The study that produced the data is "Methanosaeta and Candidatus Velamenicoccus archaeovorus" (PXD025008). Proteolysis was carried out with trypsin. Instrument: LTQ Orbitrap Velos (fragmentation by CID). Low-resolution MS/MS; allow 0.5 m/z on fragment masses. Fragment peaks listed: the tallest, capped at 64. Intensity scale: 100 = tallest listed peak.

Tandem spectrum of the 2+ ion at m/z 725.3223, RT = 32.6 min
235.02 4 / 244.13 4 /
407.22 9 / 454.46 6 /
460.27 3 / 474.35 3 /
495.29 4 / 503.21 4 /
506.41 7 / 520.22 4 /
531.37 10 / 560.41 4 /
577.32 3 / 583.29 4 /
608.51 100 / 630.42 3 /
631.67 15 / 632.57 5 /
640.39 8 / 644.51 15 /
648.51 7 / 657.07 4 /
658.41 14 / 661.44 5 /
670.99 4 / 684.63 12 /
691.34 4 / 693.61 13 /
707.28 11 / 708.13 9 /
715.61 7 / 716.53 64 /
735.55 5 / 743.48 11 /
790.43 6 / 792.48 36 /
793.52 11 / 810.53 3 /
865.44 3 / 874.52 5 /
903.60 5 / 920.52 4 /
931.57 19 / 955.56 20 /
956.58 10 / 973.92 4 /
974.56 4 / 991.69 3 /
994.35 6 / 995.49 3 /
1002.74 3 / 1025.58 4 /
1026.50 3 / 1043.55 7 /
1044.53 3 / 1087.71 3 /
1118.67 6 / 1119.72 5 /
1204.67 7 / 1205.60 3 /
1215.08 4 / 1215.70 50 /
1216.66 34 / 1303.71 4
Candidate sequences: {"M(ox)SPYYGSAAVMEK": "confident"}
Molecular formula: C63H96N14O21S2; Monoisotopic mass: 1448.6316 Da; Share of listed intensity explained: 62%; Bonds covered: 10 of 12; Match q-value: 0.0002; Measured neutral mass: 1448.630 Da
Matched peaks: y3+ 407.22 | b4+ 495.29 | y4+ 506.41 | y5-NH3+ 560.41 | y5+ 577.32 | y11++ 608.51 | b5-H2O+ 640.39 | y6+ 648.51 | b5+ 658.41 | precursor-H2O++ 716.53 | y7+ 735.55 | y8+ 792.48 | y8+ 13C 793.52 | y9+ 955.56 | y9+ 13C 956.58 | b10-H2O+ 1025.58 | b10-H2O+ 13C 1026.50 | b10+ 1043.55 | b10+ 13C 1044.53 | y10+ 1118.67 | y11+ 1215.70 | y11+ 13C 1216.66 | b12+ 1303.71